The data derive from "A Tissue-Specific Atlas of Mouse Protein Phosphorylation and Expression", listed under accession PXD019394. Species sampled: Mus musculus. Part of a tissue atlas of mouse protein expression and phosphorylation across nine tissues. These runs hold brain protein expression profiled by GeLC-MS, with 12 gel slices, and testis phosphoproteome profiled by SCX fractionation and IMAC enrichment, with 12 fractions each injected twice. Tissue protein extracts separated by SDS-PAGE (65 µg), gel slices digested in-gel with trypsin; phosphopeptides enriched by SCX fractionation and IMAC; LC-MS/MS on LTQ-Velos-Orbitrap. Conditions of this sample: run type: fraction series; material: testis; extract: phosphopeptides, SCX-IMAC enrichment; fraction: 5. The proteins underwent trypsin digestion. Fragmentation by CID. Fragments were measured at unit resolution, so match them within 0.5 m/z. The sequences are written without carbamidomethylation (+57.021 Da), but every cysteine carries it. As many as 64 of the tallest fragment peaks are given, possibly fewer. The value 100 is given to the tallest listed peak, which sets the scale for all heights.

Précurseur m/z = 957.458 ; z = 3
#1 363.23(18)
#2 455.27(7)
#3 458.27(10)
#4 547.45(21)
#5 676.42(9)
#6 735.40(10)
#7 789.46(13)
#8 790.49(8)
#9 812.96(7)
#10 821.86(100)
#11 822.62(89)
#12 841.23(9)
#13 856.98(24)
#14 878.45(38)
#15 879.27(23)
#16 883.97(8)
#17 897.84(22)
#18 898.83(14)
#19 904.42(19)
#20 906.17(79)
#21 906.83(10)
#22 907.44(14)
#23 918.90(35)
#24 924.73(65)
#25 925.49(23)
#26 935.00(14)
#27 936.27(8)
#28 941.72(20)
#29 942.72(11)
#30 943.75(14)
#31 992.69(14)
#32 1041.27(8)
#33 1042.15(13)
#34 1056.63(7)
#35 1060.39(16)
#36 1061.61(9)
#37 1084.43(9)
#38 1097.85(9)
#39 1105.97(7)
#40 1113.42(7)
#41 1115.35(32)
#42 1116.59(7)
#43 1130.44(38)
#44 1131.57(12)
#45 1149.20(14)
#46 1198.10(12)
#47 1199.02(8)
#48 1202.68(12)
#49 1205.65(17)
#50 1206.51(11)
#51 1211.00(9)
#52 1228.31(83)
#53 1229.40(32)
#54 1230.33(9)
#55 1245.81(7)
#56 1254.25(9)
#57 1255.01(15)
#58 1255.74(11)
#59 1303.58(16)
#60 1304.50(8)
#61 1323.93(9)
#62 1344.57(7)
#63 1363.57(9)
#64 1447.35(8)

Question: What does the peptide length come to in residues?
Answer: 25 residues in total.

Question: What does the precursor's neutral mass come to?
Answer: A neutral mass of 2869.352 Da follows from (m/z − 1.00728) × 3.

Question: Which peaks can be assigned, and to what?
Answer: 363.23 is y3 +SEK, 547.45 is y5 +AL, 676.42 is y6 +E, 789.46 is y7 +L, 904.42 is y8 +D, 1060.39 is y10 +VG, 1303.58 is y12 +DQ, 821.86 is y15^2 +PLE, 878.45 is y16^2 +L, 1056.63 is y19^2 +KVE, 1202.68 is y21^2 +YE, 1115.35 is b9, 1228.31 is b10 +L, 906.17 is b15^2, 1041.27 is b18^2 +VGD, 1097.85 is b19^2 +L, 1198.10 is b21^2 +EA, 1255.01 is b22^2 +L, 458.27 is y4-18, 812.96 is y15-18^2, 1130.44 is b10-98, 735.40 is b13-98^2, 856.98 is b15-98^2, 935.00 is b17-98^2, 1113.42 is b20-98^2, 1149.20 is b21-98^2, 1205.65 is b22-98^2, 1245.81 is b22-18^2, 992.69 is y18^2 or b18-98^2, 924.73 is p-98^3, 790.49 is y7 M+1, 1131.57 is b10-98 M+1, 1229.40 is b10 M+1, 1304.50 is y12 M+1

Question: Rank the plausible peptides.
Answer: LS(+79.97)ADYEKVELPLEDQVGDLEALSEK (near certain)

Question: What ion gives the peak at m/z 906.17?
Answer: m/z: 906.17 | Ion: b15^2 | Description: the first 15 residues (LSADYEKVELPLEDQ), charge 2+

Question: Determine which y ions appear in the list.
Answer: y3, y5, y6, y7, y8, y10, y12, y15, y16, y19 and y21.

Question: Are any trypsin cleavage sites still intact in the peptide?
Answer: Missed cleavages: 1; C-terminal to K7.